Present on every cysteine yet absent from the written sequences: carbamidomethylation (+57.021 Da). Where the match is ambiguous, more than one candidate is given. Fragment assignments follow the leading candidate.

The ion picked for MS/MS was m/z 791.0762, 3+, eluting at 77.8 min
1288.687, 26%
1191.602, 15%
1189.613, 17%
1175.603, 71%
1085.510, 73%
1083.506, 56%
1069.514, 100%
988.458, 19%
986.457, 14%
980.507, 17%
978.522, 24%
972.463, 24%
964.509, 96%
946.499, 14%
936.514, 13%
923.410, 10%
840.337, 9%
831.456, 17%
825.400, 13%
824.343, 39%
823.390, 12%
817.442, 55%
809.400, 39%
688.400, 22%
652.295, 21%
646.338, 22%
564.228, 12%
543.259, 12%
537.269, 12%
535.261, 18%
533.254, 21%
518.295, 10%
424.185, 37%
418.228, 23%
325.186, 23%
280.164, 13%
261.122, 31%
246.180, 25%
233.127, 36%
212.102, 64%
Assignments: no assignments
Best match: no reliable match
Neutral mass: 2370.207 Da

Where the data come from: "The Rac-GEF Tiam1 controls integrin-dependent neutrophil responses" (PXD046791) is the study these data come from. Organism(s): Mus musculus. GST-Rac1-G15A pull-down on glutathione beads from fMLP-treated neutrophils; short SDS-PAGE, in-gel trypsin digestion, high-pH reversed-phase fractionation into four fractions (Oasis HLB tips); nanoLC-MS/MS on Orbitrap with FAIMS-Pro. The sample: material: neutrophils; treatment: fMLP; bait GST-Rac1-G15A; extract: GST-Rac1-G15A pull-down, high-pH reversed-phase fractions. Enzyme: trypsin. Instrument used: Orbitrap Fusion Lumos. Fragmentation used: HCD.